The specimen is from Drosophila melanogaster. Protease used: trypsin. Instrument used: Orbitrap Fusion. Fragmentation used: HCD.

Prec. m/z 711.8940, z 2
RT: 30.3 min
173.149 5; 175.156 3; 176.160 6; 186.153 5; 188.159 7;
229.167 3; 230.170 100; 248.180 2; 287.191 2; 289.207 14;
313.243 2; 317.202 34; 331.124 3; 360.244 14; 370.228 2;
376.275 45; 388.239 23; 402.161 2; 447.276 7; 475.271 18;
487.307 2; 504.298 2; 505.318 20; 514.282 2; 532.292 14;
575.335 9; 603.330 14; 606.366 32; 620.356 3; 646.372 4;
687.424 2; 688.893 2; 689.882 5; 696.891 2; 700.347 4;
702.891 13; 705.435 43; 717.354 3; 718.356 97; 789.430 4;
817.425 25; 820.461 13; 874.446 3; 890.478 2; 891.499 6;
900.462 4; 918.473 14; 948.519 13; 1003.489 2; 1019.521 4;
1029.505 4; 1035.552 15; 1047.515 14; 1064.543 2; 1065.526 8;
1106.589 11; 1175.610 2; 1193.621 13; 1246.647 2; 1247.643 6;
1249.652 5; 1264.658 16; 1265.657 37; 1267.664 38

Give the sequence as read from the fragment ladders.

Precursor m/z 711.8940, charge 2+, neutral mass 1421.773 Da.

Series: y; read from: C-terminus; start: water plus a proton (19.018):
y1 376.275: +357.257 = K(+229.16)
y2 505.318: +129.043 = E
y3 606.366: +101.048 = T
y4 705.435: +99.069 = V
y5 820.461: +115.026 = D
y6 891.499: +71.038 = A
y7 948.519: +57.020 = G
y8 1035.552: +87.033 = S
y9 1106.589: +71.037 = A
Beyond the last y ion, up to the whole peptide (MH+): 316.19 = S with the terminal +229.16

Stepping through the b ions from the N-terminus, beginning from a proton (1.007):
b1 317.202: +316.195 = S with the terminal +229.16
b2 388.239: +71.037 = A
b3 475.271: +87.032 = S
b4 532.292: +57.021 = G
b5 603.330: +71.038 = A
b6 718.356: +115.026 = D
b7 817.425: +99.069 = V
b8 918.473: +101.048 = T
b9 1047.515: +129.042 = E
Last b ion to MH+ minus water: 357.26 = K(+229.16)

Matched to (tmt)-SASGADVTEK(tmt), 1421.777 Da calc.

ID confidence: secure
Assignments: 376.275 -> y1, 505.318 -> y2, 606.366 -> y3, 705.435 -> y4, 820.461 -> y5, 891.499 -> y6, 948.519 -> y7, 1035.552 -> y8, 1106.589 -> y9, 317.202 -> b1, 388.239 -> b2, 475.271 -> b3, 532.292 -> b4, 603.330 -> b5, 718.356 -> b6, 817.425 -> b7, 918.473 -> b8, 1047.515 -> b9, 487.307 -> y2-H2O, 687.424 -> y4-H2O, 370.228 -> b2-H2O, 514.282 -> b4-H2O, 700.347 -> b6-H2O, 900.462 -> b8-H2O, 1029.505 -> b9-H2O, 289.207 -> a1, 360.244 -> a2, 447.276 -> a3, 504.298 -> a4, 575.335 -> a5, 789.430 -> a7, 890.478 -> a8, 1019.521 -> a9, 702.891 -> prec-H2O(2+), 331.124 -> int. SGAD, 230.170 -> intact tag